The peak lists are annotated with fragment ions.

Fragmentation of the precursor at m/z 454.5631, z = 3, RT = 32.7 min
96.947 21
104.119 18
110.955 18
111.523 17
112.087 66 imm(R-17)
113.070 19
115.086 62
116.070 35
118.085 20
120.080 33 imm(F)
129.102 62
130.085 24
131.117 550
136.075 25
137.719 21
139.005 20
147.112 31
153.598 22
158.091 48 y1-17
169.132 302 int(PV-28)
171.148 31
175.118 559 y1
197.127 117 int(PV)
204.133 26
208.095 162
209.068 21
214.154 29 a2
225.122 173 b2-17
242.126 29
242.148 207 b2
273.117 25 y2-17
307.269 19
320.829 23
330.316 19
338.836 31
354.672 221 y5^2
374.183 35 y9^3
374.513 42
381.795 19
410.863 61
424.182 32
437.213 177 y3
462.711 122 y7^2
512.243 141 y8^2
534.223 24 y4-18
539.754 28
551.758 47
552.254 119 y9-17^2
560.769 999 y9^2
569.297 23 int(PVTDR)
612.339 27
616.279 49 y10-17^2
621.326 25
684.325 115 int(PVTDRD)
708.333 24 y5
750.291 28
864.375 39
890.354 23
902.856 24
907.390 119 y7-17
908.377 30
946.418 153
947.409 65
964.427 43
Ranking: {"LQPVTDRDFDR": 0.99}
PTMs: none | Explained intensity: 65% | Backbone bonds with an ion: 6 of 10 | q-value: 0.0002 | Protein: Thioredoxin (trxA, A0A0K2GAY8) | Protein positions: 5-15 | Species: Nitrospira moscoviensis | Neutral mass: 1360.667 Da

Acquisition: This one is from Nitrospira moscoviensis. Conditions of this sample: run type: fraction series; strain: M-1; genome: NZ_CP011801.1; material: cells; medium: NOB mineral salts medium with nitrite; setting: membrane bioreactor, steady state; extract: soluble protein fraction, high pH reversed-phase fractionated; fraction: high pH fraction 2. The protease used was trypsin. The instrument in this experiment was Q Exactive.